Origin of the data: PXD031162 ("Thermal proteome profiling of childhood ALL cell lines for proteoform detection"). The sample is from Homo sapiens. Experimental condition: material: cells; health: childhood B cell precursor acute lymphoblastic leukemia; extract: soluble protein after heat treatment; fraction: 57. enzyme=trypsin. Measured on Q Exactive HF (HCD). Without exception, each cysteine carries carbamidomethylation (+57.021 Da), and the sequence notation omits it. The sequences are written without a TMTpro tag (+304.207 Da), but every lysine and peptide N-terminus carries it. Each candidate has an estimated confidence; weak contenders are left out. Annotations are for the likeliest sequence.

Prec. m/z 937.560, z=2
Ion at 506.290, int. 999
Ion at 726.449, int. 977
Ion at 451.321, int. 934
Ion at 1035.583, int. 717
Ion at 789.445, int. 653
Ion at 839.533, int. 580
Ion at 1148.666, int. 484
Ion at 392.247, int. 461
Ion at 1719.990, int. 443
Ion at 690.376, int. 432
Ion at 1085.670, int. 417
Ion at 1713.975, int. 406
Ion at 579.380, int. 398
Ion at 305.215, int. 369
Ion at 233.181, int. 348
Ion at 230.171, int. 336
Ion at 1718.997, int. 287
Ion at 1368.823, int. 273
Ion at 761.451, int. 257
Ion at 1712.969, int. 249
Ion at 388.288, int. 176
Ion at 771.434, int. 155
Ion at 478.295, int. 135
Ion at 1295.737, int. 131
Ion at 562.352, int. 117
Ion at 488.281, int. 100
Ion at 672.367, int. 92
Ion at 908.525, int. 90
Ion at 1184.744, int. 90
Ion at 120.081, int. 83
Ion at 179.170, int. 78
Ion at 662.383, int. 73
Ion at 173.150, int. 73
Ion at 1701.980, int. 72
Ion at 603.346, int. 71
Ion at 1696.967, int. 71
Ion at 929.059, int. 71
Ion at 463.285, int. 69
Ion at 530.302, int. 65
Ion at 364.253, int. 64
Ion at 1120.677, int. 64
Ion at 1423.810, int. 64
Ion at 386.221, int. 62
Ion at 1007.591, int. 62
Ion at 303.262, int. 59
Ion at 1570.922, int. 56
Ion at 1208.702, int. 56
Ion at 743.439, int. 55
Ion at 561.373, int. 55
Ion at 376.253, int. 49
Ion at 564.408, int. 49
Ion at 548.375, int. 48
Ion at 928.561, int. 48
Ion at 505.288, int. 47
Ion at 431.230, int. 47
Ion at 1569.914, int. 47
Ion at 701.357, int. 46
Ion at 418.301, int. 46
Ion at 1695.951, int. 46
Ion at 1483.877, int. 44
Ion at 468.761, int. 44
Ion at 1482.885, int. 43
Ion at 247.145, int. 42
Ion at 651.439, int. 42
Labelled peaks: 451.321: y1 +K; 579.380: y2 +Q; 726.449: y3 +F; 839.533: y4 +I; 1085.670: y6 +FV; 1184.744: y7 +V; 1368.823: y9 +PS; 392.247: b1 +S; 506.290: b2 +N; 603.346: b3 +P; 690.376: b4 +S; 789.445: b5 +V; 1035.583: b7 +FV; 1148.666: b8 +I; 1295.737: b9 +F; 561.373: y2-H2O; 562.352: y2-NH3; 488.281: b2-H2O; 672.367: b4-H2O; 771.434: b5-H2O; 364.253: a1; 478.295: a2; 662.383: a4; 761.451: a5; 1007.591: a7; 1120.677: a8; 928.561: p-H2O²⁺; 247.145: internal VF; 431.230: internal PSVF; 530.302: internal PSVFV; 120.081: immonium F; 305.215: tag ion; 929.059: p-H2O²⁺ isotope
Best hit: SNPSVFVIFQK
Certainty: very strong, 99%
Alternatives: -
Modified residues: only the fixed ones
Theoretical neutral mass: 1873.0959 Da
Bonds covered: 9 of 10
Protein: Zinc finger CCCH-type antiviral protein 1 (ZC3HAV1, Q7Z2W4)
Protein positions: 872-882
Observed mass: 1873.105 Da
Order taken from the database: F6-V7